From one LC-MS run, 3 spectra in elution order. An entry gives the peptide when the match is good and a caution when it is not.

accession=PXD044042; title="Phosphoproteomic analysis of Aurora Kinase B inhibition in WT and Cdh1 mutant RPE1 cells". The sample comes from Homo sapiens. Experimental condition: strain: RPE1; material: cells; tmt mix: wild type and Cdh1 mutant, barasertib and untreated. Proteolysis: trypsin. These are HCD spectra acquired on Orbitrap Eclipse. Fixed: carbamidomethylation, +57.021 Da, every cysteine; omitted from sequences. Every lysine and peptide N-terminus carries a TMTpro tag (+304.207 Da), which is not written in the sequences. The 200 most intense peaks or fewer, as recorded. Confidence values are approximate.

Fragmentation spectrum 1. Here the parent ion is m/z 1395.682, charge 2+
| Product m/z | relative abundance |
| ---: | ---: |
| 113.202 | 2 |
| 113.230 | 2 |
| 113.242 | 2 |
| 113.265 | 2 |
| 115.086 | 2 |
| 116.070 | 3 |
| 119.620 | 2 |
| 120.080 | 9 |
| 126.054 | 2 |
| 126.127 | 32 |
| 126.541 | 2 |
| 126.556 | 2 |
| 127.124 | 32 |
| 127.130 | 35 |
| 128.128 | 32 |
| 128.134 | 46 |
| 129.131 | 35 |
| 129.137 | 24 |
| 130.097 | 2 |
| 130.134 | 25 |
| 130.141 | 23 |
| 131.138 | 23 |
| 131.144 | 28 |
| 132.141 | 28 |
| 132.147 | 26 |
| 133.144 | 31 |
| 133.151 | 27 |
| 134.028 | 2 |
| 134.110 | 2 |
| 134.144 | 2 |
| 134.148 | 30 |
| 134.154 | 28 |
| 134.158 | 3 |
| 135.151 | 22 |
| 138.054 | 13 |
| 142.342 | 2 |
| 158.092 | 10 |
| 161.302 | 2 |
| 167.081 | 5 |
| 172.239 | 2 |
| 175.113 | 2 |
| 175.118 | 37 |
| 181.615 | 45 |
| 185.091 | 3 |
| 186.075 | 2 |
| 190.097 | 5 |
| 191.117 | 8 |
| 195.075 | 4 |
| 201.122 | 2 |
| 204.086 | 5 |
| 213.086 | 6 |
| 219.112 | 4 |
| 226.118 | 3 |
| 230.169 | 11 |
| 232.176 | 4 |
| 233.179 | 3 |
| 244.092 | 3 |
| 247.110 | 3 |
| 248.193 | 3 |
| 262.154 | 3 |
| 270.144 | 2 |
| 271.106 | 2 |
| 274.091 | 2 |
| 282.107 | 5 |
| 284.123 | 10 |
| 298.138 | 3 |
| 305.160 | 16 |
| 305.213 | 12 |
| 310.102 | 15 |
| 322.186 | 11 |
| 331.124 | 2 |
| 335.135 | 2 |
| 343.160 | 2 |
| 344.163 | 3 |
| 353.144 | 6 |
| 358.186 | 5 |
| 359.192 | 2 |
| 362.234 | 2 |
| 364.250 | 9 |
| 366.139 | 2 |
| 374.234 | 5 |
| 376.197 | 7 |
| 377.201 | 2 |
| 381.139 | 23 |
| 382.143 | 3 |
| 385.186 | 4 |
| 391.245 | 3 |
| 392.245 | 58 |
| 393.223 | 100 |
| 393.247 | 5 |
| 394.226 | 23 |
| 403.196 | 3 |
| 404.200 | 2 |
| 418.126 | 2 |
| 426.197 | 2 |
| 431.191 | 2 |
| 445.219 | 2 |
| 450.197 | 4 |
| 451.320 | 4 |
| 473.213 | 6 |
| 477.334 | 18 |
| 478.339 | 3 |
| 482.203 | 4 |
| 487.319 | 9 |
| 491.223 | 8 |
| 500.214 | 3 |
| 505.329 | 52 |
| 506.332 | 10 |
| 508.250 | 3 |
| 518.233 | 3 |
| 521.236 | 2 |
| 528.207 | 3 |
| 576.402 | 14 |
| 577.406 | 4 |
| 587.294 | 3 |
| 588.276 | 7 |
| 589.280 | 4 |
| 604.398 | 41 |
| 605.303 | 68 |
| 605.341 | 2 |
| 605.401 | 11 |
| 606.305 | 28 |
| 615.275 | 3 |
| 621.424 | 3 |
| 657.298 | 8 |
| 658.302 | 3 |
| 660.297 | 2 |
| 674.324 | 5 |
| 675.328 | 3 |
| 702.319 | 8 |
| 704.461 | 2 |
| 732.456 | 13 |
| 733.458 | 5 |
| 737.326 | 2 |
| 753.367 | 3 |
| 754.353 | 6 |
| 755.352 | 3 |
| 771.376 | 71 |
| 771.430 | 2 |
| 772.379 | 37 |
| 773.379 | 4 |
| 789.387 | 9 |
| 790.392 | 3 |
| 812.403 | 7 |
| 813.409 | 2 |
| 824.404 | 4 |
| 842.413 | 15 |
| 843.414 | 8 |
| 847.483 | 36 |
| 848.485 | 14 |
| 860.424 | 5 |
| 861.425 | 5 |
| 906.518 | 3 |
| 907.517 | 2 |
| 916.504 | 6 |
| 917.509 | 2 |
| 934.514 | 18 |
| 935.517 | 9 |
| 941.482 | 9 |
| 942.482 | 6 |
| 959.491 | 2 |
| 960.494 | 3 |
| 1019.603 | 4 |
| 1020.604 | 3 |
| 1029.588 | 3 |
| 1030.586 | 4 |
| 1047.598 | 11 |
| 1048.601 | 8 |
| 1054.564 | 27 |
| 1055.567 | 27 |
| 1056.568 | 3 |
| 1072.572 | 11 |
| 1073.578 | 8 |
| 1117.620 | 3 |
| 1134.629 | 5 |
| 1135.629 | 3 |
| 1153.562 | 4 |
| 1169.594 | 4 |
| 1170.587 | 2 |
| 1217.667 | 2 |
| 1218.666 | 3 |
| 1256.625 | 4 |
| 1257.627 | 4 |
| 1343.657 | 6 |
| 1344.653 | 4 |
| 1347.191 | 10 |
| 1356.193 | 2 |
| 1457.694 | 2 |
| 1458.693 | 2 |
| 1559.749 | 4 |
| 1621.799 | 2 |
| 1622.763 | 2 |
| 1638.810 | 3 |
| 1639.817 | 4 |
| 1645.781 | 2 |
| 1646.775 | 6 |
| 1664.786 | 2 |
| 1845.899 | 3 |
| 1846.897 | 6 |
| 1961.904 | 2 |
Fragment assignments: imm. F 120.080, reporter ion 126.127, reporter ion 127.124, reporter ion 127.130, reporter ion 128.128, reporter ion 128.134, reporter ion 129.131, reporter ion 129.137, reporter ion 130.134, reporter ion 130.141, reporter ion 131.138, reporter ion 131.144, reporter ion 132.141, reporter ion 132.147, reporter ion 133.144, reporter ion 133.151, reporter ion 134.144, reporter ion 134.148, reporter ion 134.154, reporter ion 134.158, reporter ion 135.151, y1-NH3 158.092, y1 175.118, int(PD-CO) 185.091, int(AF-CO) 191.117, int(SL) 201.122, int(PD) 213.086, int(AF) 219.112, int(QD) 244.092, int(PDA) 284.123, y2-NH3 305.160, tag ion 305.213, y2 322.186, int(QDS) 331.124, int(VQD) 343.160, a1 364.250, y3-NH3 376.197, y3-NH3 13C 377.201, b1 392.245, y3 393.223, b1 13C 393.247, y3 13C 394.226, int(PDAF) 431.191, a2 477.334, a2 13C 478.339, b2-H2O 487.319, y4-NH3 491.223, b2 505.329, b2 13C 506.332, y4 508.250, a3 576.402, a3 13C 577.406, y5-H2O 587.294, y5-NH3 588.276, y5-NH3 13C 589.280, b3 604.398, y5 605.303, b3 13C 605.401, y5 13C 606.305, y6-H3PO4 674.324, y6-H3PO4 13C 675.328, a4 704.461, b4 732.456, b4 13C 733.458, y7-H3PO4 771.376, y7-H3PO4 13C 772.379, y7-H3PO4 13C2 773.379, y8-H3PO4 842.413, y8-H3PO4 13C 843.414, b5 847.483, b5 13C 848.485, a6 906.518, a6 13C 907.517, b6-H2O 916.504, b6-H2O 13C 917.509, b6 934.514, b6 13C 935.517, y9-H3PO4 941.482, y9-H3PO4 13C 942.482, a7 1019.603, a7 13C 1020.604, b7-H2O 1029.588, b7-H2O 13C 1030.586, b7 1047.598, b7 13C 1048.601, y10-H3PO4 1054.564, y10-H3PO4 13C 1055.567, y10-H3PO4 13C2 1056.568, b8 1134.629, b8 13C 1135.629, y11-H3PO4 1169.594, y11-H3PO4 13C 1170.587, b9-H2O 1217.667, b9-H2O 13C 1218.666, y12-H3PO4 1256.625, y12-H3PO4 13C 1257.627, y13-H3PO4 1343.657, y13-H3PO4 13C 1344.653, y14-H3PO4 1457.694, y14-H3PO4 13C 1458.693, b13 1638.810, b13 13C 1639.817, y16-H3PO4 1645.781, y18-H3PO4 1845.899, y18-H3PO4 13C 1846.897
Call: SLVQDSLSTNSSDLVAPS(+79.97)PDAFR
Chance of being right: 99%

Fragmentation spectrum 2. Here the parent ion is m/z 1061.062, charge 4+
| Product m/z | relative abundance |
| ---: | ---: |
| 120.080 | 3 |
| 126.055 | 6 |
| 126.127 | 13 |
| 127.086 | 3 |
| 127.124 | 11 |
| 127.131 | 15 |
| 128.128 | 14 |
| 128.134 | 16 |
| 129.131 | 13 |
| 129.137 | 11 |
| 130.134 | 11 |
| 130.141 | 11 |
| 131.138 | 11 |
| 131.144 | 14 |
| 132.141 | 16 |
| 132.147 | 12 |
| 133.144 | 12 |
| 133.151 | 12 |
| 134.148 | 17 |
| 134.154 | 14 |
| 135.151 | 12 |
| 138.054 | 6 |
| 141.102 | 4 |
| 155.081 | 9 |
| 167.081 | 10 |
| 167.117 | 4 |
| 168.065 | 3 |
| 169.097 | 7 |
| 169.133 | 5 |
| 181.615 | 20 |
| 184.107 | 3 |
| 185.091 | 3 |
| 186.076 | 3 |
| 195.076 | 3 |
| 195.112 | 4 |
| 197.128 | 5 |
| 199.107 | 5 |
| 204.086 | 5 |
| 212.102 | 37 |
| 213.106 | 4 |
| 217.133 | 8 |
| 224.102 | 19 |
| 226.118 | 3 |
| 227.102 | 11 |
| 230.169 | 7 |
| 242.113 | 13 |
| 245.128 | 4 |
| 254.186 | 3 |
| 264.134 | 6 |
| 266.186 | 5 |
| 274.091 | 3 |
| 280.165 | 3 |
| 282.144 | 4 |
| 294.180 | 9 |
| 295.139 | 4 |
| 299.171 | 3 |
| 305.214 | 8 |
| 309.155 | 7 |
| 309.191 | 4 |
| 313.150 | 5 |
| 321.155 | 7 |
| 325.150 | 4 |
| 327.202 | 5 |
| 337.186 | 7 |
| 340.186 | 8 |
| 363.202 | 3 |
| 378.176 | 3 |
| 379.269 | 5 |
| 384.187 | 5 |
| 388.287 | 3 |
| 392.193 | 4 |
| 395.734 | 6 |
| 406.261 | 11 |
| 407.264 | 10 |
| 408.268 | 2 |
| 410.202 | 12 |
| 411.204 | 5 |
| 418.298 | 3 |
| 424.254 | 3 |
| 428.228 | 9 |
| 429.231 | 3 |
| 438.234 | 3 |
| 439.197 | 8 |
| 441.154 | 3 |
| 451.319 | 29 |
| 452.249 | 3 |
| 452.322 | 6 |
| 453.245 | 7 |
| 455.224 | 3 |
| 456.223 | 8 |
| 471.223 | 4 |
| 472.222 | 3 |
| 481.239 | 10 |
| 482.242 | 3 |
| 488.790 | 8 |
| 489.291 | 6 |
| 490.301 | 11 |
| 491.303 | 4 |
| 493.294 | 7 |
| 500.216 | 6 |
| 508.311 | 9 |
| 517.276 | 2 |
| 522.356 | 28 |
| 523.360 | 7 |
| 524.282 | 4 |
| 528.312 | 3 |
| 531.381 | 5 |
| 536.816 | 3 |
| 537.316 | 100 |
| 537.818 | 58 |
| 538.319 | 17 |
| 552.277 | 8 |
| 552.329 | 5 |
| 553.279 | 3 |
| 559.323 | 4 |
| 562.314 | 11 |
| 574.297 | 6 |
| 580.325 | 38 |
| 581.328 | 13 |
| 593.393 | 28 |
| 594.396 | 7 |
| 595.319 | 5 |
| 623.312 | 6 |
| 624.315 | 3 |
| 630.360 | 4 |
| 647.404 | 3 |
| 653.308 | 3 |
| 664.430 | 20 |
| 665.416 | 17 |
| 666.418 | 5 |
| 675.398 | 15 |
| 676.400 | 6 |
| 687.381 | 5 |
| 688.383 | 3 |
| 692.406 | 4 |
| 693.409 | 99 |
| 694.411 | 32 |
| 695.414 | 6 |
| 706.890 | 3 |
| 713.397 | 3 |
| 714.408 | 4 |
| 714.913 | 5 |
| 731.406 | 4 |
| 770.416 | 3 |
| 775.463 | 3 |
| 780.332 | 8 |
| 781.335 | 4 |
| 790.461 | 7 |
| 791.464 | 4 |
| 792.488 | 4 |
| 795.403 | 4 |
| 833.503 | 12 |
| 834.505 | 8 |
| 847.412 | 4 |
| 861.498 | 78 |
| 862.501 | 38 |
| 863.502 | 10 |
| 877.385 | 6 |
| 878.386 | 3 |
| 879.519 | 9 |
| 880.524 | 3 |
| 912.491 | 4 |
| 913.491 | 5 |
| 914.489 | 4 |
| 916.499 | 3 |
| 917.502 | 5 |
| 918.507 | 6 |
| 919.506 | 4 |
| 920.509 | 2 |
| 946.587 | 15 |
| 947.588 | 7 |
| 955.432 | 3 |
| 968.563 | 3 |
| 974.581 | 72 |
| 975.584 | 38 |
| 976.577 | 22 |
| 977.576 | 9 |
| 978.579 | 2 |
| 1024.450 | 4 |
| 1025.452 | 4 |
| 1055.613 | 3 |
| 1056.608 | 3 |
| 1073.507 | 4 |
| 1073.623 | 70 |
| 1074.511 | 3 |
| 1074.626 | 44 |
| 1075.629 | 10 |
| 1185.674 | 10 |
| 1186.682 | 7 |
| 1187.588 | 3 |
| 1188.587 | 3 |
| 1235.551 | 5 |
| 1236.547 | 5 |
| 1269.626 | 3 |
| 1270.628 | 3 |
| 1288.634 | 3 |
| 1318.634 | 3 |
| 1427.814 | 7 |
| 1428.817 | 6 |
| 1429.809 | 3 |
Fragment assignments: imm. F 120.080, reporter ion 126.127, int(GP-CO) 127.086, reporter ion 127.124, reporter ion 127.131, reporter ion 128.128, reporter ion 128.134, reporter ion 129.131, reporter ion 129.137, reporter ion 130.134, reporter ion 130.141, reporter ion 131.138, reporter ion 131.144, reporter ion 132.141, reporter ion 132.147, reporter ion 133.144, reporter ion 133.151, reporter ion 134.148, reporter ion 134.154, reporter ion 135.151, int(PA-CO) 141.102, int(GP) 155.081, int(PS-H2O) 167.081, int(PP-CO) 167.117, int(PA) 169.097, int(PV-CO) 169.133, int(PN-CO) 184.107, int(PS) 185.091, int(PP) 195.112, int(PV) 197.128, int(TP) 199.107, int(PN) 212.102, int(PN) 13C 213.106, int(PF-CO) 217.133, int(PGS-H2O) 224.102, int(PE) 227.102, int(PGS) 242.113, int(PF) 245.128, int(PPS-H2O) 264.134, int(PPS) 282.144, int(PPV) 294.180, int(PSQ-H2O) 295.139, tag ion 305.214, int(PNP) 309.155, int(PSQ) 313.150, int(PEL) 340.186, int(PSQA) 384.187, b1 406.261, int(PPVL) 407.264, int(PPVL) 13C 408.268, int(PPSQ) 410.202, int(PPSQ) 13C 411.204, y1 451.319, int(PGSLP) 452.249, y1 13C 452.322, int(PSQAA) 455.224, int(PNPF) 456.223, int(PFPE) 471.223, int(PPSQA) 481.239, int(PPSQA) 13C 482.242, y7 2+ 488.790, y7 2+ 13C 489.291, b2 493.294, int(PELC) 500.216, int(PPVLT) 508.311, y2 522.356, y2 13C 523.360, y8-H2O 2+ 528.312, y8 2+ 537.316, y8 2+ 13C 537.818, y8 2+ 13C2 538.319, int(PPSQAA) 552.277, a3 552.329, int(PNPFP) 553.279, b3-H2O 562.314, b3 580.325, b3 13C 581.328, y3 593.393, y3 13C 594.396, y4-NH3 647.404, y4 664.430, a4 665.416, a4 13C 666.418, b4-H2O 675.398, b4-H2O 13C 676.400, b4 693.409, b4 13C 694.411, b4 13C2 695.414, y12 2+ 714.408, y12 2+ 13C 714.913, y5-NH3 775.463, b5 790.461, b5 13C 791.464, y5 792.488, a6 833.503, a6 13C 834.505, b6 861.498, b6 13C 862.501, b6 13C2 863.502, y6 879.519, y6 13C 880.524, a7 946.587, a7 13C 947.588, b7 974.581, b7 13C 975.584, y8-H2O 1055.613, y8-NH3 1056.608, y8 1073.623, y8 13C 1074.626, y8 13C2 1075.629, b9 1185.674, b9 13C 1186.682, y12 1427.814, y12 13C 1428.817, y12 13C2 1429.809
Call: TSSLPAIPNPFPELCGPGS(+79.97)PPVLTPGSLPPSQAAAK
Chance of being right: 65%
Close rivals: TSSLPAIPNPFPELCGPGSPPVLT(+79.97)PGSLPPSQAAAK (25%)

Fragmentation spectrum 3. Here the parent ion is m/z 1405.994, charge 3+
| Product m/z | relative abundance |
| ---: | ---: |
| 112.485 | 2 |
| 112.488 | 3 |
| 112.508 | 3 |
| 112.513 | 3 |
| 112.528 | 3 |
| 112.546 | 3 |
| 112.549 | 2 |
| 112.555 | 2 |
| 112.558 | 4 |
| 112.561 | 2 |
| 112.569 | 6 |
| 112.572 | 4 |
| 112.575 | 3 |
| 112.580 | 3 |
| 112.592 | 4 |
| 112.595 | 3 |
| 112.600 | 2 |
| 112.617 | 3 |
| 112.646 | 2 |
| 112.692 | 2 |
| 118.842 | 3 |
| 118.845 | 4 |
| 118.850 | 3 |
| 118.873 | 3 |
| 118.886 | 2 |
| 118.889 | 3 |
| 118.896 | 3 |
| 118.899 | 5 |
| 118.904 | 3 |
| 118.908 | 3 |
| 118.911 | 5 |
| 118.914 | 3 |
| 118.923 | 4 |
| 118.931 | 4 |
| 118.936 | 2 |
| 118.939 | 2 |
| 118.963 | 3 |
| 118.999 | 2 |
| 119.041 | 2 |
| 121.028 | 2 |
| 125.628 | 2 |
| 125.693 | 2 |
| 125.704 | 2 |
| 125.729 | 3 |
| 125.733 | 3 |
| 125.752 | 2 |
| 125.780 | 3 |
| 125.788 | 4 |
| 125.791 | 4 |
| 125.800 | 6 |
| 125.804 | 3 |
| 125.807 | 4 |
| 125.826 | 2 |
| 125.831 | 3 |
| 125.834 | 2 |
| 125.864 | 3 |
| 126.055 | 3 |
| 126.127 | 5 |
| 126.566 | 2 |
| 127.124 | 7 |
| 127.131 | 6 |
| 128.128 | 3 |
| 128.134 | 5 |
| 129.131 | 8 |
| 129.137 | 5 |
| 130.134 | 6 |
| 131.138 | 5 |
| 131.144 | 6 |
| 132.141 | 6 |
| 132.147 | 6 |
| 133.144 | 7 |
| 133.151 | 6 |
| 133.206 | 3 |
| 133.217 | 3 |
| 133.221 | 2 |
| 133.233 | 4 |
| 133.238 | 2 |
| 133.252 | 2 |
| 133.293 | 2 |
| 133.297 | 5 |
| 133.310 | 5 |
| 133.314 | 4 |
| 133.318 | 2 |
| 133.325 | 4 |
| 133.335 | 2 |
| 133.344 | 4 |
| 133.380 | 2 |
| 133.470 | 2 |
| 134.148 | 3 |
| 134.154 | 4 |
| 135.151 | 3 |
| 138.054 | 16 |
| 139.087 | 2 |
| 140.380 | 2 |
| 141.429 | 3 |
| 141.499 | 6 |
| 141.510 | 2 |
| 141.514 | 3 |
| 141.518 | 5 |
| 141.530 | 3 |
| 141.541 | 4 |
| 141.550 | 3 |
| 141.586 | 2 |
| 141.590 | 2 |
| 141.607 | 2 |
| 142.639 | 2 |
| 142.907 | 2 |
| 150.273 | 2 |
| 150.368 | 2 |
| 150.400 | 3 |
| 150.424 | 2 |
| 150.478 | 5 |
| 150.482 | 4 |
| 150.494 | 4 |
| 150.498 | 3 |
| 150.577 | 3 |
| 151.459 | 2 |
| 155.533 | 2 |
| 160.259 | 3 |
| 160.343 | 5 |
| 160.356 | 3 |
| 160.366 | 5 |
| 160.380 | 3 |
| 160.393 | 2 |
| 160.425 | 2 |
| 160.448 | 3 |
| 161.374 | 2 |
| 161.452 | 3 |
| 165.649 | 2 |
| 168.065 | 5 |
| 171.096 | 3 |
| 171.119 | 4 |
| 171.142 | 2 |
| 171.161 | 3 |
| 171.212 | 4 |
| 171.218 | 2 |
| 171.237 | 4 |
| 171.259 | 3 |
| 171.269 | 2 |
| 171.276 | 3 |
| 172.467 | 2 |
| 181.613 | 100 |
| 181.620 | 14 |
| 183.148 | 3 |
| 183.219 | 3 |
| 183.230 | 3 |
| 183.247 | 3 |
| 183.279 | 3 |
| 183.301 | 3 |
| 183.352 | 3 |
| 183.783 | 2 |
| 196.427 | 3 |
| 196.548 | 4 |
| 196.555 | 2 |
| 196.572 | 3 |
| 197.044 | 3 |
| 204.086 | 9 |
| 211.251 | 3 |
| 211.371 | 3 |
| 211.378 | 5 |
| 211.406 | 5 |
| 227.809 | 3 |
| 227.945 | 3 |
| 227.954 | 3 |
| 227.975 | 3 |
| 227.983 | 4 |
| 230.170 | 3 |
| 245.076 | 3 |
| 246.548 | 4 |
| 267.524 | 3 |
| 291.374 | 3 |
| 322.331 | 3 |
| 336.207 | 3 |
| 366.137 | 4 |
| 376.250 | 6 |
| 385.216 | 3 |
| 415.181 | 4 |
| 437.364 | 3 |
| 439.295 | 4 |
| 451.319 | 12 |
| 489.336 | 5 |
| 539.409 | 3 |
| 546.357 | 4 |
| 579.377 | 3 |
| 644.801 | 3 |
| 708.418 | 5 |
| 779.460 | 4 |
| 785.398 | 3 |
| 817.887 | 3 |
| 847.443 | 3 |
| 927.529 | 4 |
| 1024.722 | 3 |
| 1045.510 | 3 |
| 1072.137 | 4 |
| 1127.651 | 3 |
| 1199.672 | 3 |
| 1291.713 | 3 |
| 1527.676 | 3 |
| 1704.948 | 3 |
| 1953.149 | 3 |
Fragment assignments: reporter ion 126.127, reporter ion 127.124, reporter ion 127.131, reporter ion 128.128, reporter ion 128.134, reporter ion 129.131, reporter ion 129.137, reporter ion 130.134, reporter ion 131.138, reporter ion 131.144, reporter ion 132.141, reporter ion 132.147, reporter ion 133.144, reporter ion 133.151, reporter ion 134.148, reporter ion 134.154, reporter ion 135.151, b1 376.250, y1 451.319, b2 489.336, b3 546.357, y2 579.377, y3 708.418, y4 779.460, b6 847.443, b8-H2O 1045.510
Call: ALGGEDSENEEELGDEAMMALDQSLAS(+79.97)LFAEQK
Chance of being right: 40%
Close rivals: ALGGEDS(+79.97)ENEEELGDEAMMALDQSLASLFAEQK (30%); ALGGEDSENEEELGDEAMMALDQS(+79.97)LASLFAEQK (20%)